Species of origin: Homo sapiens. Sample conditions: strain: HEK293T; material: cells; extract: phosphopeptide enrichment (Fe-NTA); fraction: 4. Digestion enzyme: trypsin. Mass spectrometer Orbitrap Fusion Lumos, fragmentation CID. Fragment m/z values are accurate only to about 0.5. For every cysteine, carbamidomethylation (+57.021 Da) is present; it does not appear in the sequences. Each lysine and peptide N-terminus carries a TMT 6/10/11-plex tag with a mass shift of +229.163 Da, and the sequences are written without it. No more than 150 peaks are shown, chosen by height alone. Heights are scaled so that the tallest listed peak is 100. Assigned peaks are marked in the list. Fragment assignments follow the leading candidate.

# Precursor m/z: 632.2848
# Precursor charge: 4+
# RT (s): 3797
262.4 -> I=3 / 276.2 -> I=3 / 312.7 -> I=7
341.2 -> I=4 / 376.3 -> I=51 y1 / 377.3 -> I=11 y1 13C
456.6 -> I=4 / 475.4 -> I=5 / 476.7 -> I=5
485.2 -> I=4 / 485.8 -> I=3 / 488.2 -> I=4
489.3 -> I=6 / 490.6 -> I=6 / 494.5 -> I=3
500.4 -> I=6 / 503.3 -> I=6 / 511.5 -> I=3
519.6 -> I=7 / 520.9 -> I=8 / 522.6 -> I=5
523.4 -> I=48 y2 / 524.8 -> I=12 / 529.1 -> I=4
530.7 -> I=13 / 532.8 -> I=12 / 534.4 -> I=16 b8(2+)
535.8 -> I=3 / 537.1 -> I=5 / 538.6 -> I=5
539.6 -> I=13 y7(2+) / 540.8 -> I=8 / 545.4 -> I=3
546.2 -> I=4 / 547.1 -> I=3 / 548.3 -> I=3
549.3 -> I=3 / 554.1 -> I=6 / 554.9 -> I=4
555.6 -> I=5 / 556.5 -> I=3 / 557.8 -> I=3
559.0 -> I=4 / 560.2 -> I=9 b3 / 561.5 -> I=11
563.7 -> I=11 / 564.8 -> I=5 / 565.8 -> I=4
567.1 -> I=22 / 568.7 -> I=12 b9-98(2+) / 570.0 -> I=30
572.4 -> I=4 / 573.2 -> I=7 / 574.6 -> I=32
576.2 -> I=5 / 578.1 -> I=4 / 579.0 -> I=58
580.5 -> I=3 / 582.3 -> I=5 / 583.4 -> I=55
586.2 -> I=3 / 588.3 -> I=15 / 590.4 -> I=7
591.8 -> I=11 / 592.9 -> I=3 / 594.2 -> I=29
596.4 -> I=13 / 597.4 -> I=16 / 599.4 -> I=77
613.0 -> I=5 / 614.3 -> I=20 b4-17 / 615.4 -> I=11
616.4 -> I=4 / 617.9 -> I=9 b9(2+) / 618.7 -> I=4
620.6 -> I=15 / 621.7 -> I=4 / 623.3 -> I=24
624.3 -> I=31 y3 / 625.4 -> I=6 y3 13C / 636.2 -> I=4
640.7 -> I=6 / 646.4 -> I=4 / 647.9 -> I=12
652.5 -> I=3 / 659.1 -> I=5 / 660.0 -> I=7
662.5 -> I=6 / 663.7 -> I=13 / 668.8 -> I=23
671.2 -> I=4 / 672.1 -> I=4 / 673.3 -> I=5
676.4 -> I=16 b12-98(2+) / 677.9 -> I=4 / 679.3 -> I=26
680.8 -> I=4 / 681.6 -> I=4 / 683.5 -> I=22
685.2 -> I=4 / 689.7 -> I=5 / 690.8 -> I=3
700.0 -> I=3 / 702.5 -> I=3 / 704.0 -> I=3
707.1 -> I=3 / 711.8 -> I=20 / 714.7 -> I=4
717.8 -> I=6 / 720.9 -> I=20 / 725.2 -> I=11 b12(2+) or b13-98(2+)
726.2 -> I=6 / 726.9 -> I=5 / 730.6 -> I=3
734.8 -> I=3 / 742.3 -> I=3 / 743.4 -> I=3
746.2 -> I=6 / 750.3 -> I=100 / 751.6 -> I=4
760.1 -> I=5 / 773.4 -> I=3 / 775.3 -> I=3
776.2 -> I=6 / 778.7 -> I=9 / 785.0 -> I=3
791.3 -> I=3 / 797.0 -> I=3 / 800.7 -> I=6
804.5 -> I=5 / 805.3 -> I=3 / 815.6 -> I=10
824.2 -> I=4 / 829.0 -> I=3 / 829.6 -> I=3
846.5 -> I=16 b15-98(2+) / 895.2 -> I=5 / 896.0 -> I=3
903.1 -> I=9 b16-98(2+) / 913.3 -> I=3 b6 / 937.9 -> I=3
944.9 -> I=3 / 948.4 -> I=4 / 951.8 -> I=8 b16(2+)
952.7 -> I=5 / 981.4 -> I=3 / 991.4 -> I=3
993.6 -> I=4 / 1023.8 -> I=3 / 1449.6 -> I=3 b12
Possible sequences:
1. SQDADS[+79.9663]PGS[+79.9663]SGAPENLTFK 0.80
2. SQDADS[+79.9663]PGSS[+79.9663]GAPENLTFK 0.15
Protein: Afadin (AFDN, P55196) | Precursor neutral mass: 2525.110 Da